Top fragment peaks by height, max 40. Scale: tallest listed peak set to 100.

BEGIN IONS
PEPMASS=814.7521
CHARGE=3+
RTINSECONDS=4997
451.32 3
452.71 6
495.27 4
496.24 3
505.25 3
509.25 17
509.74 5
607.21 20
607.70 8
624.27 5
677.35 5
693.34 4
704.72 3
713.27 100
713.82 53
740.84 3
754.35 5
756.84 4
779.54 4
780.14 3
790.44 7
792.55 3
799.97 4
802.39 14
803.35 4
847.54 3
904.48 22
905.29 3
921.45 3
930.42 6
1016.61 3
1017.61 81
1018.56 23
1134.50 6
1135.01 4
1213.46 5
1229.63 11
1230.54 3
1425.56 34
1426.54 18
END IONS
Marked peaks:
y4 505.25
y7 +PAE 802.39
y8 +Q 930.42
y11 +PGE 1213.46
y11²⁺ 607.21
y13 +PD 1425.56
y13²⁺ 713.27
b3 +[TMTpro]-WSV 677.35
b4 +I 790.44
b5 +G 847.54
b6 +G 904.48
b7 +I 1017.61
b7²⁺ 509.25
b9 +PD 1229.63
b12²⁺ +PGE 756.84
b19²⁺ 1134.50
y7+i 803.35
b6+i 905.29
b7+i 1018.56
b9+i 1230.54
y13+i 1426.54
First choice: [TMTpro]-WSVIGGIPDPGEQPAEC[Carbamidomethyl]AVR - high, 90%
Precursor neutral mass: 2441.234 Da
Residues whose order the peaks leave open: W1-V3, P8-D9, P10-E12, P14-E16, C17-V19

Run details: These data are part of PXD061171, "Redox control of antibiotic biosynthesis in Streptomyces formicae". Sample origin: Streptomyces formicae. Recorded for this sample: material: whole-cell biomass; medium: SFM agar; time: 5 days growth. The proteins were cleaved with trypsin. Mass spectrometer: Orbitrap Eclipse. Fragmentation method: CID. Expect fragment mass errors of up to 0.5 m/z.